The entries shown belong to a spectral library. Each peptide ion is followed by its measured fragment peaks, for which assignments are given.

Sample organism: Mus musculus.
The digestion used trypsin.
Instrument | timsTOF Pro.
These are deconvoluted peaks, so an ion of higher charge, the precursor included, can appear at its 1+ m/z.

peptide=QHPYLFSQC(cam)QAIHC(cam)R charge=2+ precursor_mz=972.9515
206.082 50
249.100 121 b2-NH3+
250.098 57
266.124 52 b2+
374.205 51
437.176 40
475.204 42
481.214 27
498.248 22
509.218 47 b4-NH3+
521.278 27 int PYLF
522.276 37
571.288 23
585.294 37 y4+
606.293 39
621.308 35 b5-H2O+
622.298 167 b5-NH3+
639.322 39 b5+
649.341 50
737.360 39 b12++
758.397 33 a6+
770.374 27
786.398 63 b6+
922.000 40
944.421 35 y7+
945.443 27
955.435 69
955.924 24
963.703 21
964.623 26
965.935 135
967.433 23
1159.519 32 y9+
1306.595 80 y10+
1309.556 24
1419.648 95 y11+
1679.775 513 y13+
1681.777 29
1927.873 999
1945.894 154
ID confidence: 99%

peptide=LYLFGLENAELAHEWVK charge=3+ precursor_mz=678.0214
249.158 999 a2+
277.155 336 b2+
278.160 381
306.684 321
380.663 318
432.262 935 y3+
457.182 269
468.219 254
476.754 254
482.697 355
483.209 254
489.214 281
492.216 252
544.236 437
561.312 606 y4+
590.299 281 y10-NH3++
594.746 316
613.263 343
687.817 271
689.350 319
699.321 267
722.410 376
802.407 257
814.408 405
821.914 306 y14++
865.428 338
882.487 286 y7+
883.495 462
910.427 289
927.521 359
964.559 249
1012.491 347
1082.571 274 y9+
1084.573 274
1113.580 413
1196.602 647 y10+
1196.614 592
1354.681 385
1357.640 838
1438.740 395 y12+
ID confidence: 99%